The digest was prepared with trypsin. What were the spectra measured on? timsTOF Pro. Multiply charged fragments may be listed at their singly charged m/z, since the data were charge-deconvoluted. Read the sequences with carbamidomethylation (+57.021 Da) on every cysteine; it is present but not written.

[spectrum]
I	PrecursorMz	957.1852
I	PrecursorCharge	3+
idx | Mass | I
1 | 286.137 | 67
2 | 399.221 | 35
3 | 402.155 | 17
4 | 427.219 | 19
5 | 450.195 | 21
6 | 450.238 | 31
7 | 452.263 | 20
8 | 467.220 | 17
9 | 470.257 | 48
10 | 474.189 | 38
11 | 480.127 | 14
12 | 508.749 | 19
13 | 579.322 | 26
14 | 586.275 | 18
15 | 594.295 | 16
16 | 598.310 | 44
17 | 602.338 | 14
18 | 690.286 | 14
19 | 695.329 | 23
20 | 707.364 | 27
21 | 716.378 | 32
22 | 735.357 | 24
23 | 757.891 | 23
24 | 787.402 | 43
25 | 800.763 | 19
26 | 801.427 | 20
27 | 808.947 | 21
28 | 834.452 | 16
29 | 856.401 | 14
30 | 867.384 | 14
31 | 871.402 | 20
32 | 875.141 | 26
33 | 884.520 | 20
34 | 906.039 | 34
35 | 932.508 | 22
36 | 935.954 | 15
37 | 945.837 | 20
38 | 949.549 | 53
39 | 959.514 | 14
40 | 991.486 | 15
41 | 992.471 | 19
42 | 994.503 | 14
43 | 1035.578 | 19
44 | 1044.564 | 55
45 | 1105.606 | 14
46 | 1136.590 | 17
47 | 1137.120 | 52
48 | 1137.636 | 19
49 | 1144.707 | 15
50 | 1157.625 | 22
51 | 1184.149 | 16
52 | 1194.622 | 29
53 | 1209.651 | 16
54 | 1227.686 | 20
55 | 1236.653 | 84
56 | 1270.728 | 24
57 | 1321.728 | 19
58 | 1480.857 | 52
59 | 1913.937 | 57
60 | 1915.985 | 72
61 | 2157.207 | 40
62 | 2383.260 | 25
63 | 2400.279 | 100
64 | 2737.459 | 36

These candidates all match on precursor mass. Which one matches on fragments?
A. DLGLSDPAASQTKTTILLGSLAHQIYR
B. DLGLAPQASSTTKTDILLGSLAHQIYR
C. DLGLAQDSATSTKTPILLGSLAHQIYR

Option: C; peptide: DLGLAQDSATSTKTPILLGSLAHQIYR.

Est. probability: 0.99
Peaks accounted for: 286.137 [b(3)]; 399.221 [b(4)]; 470.257 [b(5)]; 579.322 [y(4)]; 598.310 [b(6)]; 695.329 [b(7)-H2O]; 716.378 [y(5)]; 735.357 [b(15)-NH3^2]; 787.402 [y(6)]; 871.402 [b(9)]; 906.039 [y(16)^2]; 949.549 [y(17)^2]; 1035.578 [y(19)^2]; 1044.564 [y(9)]; 1136.590 [y(21)^2]; 1137.120 [b(23)-H2O^2]; 1157.625 [y(10)]; 1270.728 [y(11)]; 1480.857 [y(13)]; 2157.207 [y(20)]; 2383.260 [y(22)-NH3]; 2400.279 [y(22)]; 2737.459 [y(26)-NH3]